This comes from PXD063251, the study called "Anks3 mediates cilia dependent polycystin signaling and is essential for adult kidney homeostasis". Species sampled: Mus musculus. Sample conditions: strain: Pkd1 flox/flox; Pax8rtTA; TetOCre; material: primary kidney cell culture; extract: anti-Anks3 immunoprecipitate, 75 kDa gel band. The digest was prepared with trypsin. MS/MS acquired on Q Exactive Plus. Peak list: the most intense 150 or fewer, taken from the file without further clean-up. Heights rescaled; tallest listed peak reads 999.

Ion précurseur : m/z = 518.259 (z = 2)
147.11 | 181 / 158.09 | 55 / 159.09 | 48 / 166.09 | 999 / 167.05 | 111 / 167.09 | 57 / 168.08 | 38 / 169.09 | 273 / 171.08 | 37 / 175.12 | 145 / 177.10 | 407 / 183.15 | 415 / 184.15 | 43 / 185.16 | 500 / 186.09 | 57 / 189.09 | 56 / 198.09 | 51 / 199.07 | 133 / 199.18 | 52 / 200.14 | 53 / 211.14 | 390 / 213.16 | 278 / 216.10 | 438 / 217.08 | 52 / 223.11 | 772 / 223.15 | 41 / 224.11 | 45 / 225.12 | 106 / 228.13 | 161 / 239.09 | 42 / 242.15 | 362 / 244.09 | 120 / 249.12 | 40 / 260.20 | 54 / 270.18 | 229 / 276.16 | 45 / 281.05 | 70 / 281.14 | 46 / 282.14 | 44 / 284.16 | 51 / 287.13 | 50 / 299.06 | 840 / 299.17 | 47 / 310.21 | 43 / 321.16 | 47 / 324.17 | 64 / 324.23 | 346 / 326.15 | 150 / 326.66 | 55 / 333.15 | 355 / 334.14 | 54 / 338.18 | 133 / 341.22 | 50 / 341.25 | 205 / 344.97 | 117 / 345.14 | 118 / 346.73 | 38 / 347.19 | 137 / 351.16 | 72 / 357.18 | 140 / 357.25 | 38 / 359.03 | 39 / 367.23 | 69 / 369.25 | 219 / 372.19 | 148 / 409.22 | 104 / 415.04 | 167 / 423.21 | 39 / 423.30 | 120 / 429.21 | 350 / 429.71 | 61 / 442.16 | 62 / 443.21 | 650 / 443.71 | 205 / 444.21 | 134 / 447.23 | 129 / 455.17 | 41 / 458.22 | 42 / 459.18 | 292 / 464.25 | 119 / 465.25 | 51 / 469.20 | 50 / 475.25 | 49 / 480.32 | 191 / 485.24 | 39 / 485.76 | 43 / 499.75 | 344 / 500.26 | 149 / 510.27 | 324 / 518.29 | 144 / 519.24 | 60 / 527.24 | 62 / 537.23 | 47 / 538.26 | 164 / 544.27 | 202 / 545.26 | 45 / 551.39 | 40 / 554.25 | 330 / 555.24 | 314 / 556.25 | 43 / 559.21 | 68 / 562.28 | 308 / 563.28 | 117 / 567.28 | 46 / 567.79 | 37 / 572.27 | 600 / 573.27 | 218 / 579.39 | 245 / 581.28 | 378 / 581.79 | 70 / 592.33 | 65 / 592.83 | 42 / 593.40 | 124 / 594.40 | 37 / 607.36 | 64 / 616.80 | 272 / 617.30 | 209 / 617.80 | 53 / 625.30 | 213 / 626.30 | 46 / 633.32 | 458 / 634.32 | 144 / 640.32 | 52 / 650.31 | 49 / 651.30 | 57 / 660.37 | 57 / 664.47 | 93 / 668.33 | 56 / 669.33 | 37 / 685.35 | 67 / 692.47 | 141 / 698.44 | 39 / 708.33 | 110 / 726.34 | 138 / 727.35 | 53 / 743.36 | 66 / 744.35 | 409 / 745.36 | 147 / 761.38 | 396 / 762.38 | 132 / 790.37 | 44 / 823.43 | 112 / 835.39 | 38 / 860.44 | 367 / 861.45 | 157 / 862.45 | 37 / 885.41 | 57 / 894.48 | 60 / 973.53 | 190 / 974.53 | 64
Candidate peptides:
* SQENILQGF (99%)
Mods: none; Intensity explained: 25%; Bonds covered: 7 of 8; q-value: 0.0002; Peptide ends: one end was not made by the enzyme
Ions assigned:
- y1, 166.09
- y1 13C, 167.09
- b2-H2O, 198.09
- b2-NH3, 199.07
- b2, 216.10
- y2, 223.11
- y2 13C, 224.11
- internal-LQG, 299.17
- y3-H2O, 333.15
- y3-NH3, 334.14
- internal-NIL, 341.22
- b3, 345.14
- y3, 351.16
- internal-ENI, 357.18
- b4-NH3, 442.16
- b4, 459.18
- y4, 464.25
- y4 13C, 465.25
- internal-QENI, 485.24
- a5, 544.27
- b5-H2O, 554.25
- b5-NH3, 555.24
- b5-NH3 13C, 556.25
- b5, 572.27
- b5 13C, 573.27
- b6-NH3, 668.33
- b6-NH3 13C, 669.33
- b6, 685.35